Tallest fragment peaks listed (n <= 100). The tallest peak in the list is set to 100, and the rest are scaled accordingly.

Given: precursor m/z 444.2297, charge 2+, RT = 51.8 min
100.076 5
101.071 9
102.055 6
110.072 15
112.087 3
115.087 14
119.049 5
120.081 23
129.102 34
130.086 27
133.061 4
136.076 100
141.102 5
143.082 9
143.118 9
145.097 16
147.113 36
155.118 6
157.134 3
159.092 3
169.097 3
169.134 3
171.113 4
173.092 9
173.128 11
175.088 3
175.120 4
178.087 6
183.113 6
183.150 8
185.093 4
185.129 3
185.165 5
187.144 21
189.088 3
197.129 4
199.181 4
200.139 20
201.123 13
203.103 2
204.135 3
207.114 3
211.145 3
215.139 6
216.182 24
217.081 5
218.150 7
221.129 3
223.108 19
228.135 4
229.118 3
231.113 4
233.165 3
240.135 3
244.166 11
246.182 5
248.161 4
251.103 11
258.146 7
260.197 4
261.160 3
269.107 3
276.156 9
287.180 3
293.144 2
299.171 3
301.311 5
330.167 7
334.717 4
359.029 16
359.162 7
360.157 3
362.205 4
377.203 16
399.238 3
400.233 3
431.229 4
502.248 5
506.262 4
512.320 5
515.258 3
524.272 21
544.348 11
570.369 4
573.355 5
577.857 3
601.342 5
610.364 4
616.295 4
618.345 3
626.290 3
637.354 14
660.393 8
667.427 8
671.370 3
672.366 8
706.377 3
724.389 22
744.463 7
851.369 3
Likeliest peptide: YSIFTEK 99%
Elemental formula: C42H62N8O13; Theoretical neutral mass: 886.4436 Da; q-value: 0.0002
Annotation:
102.055,imm(E)
120.081,imm(F)
129.102,y1-H2O
130.086,y1-NH3
136.076,imm(Y)
147.113,y1
223.108,a2
251.103,b2
258.146,y2-H2O
276.156,y2
362.205,int. IFT
377.203,y3
506.262,y4-H2O
524.272,y4
637.354,y5
706.377,y6-H2O
724.389,y6

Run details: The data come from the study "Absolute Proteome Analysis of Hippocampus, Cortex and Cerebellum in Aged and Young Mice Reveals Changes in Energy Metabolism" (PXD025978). Taxonomy: Mus musculus. Experimental condition: strain: C57BL/10J; extract: SDS lysate, MED FASP LysC and trypsin digest. The peptides result from digestion with trypsin. Measured on Q Exactive HF (HCD).